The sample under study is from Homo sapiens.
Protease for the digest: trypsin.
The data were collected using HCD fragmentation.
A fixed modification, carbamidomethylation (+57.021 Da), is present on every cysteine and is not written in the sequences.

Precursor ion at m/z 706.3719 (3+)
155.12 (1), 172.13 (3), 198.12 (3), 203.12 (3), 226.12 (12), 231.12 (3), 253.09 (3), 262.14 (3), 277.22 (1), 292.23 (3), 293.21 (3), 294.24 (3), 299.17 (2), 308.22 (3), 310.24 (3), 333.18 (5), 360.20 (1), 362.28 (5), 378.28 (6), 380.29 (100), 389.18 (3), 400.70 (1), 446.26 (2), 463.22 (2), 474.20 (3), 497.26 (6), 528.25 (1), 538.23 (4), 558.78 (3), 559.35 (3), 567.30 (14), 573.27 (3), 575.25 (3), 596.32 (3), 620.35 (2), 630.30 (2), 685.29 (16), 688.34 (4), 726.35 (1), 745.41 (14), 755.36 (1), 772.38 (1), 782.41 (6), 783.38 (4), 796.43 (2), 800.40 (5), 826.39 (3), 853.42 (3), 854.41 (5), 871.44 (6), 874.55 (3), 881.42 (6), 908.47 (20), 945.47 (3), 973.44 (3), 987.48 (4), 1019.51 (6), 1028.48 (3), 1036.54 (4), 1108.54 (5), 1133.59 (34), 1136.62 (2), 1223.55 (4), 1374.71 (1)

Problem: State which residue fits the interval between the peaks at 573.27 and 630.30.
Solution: Difference 57.03, in line with glycine (G) (residue mass 57.02).

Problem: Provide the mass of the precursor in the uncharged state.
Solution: The expression (m/z − 1.00728) × 3 evaluates to 2116.094 Da.

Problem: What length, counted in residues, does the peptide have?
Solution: Its length is 20 residues.

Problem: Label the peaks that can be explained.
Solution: a2+ at 203.12, b2+ at 231.12, y2+ at 262.14, internal GLGA at 299.17, y3+ at 333.18, internal PQY at 389.18, y4+ at 446.26, internal YGEL at 463.22, b4+ at 474.20, y10-NH3++ at 558.78, y5+ at 559.35, y10++ at 567.30, b5+ at 573.27, internal PQYGE at 575.25, b6+ at 630.30, b7-NH3+ at 726.35, y7+ at 745.41, b8+ at 800.40, b9-H2O+ at 853.42, b9-NH3+ at 854.41, b9+ at 871.44, y8+ at 908.47, y9-NH3+ at 1019.51, y9+ at 1036.54, y10+ at 1133.59, y13+ at 1374.71

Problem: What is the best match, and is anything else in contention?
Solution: VMENVGLGALPQYGELLADK (0.99)